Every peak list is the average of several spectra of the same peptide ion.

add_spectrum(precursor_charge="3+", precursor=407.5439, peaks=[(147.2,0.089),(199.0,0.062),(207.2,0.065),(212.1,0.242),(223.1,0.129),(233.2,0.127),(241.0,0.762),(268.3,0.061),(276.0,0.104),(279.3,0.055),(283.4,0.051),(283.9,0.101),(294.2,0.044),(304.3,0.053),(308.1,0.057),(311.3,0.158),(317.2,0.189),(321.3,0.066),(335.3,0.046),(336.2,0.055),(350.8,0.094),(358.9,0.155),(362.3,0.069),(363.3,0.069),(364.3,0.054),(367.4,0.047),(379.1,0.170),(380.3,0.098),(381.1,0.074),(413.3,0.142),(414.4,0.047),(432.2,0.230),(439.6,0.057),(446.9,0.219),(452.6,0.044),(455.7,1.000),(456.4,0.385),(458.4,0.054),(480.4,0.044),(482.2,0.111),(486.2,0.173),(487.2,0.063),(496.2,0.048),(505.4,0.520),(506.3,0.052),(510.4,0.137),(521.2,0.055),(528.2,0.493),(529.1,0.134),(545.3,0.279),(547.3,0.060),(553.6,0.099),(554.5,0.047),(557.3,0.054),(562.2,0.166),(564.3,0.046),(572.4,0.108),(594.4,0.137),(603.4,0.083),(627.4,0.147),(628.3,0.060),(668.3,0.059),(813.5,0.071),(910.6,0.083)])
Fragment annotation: y2 +TR = 276.0, y3 +H = 413.3, y3²⁺ = 207.2, y4 +D = 528.2, y5 +V = 627.4, y6 +W = 813.5, y7 +P = 910.6, y7²⁺ = 455.7, y8²⁺ +V = 505.4, y9²⁺ +N = 562.2, b2 +PN = 212.1, b3 +V = 311.3, b5 +PW = 594.4, y4-H2O = 510.4, y7-H2O²⁺ = 446.9, b3-NH3 = 294.2, y3+i = 414.4, y4+i = 529.1, y5+i = 628.3
Proposed peptide: PNVPWVDHTR
Confidence in the match: 99%
Chemical formula: C55H81N17O15 | Calculated mass: 1219.6098 Da | Bonds covered: 8 of 9 | From protein: Esterase FrsA (frsA, P04335) | Protein positions: 257-266

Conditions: Sampled organism(s): Escherichia coli. Spectra were acquired by CID fragmentation. MS2 resolution: low (0.5 m/z tolerance).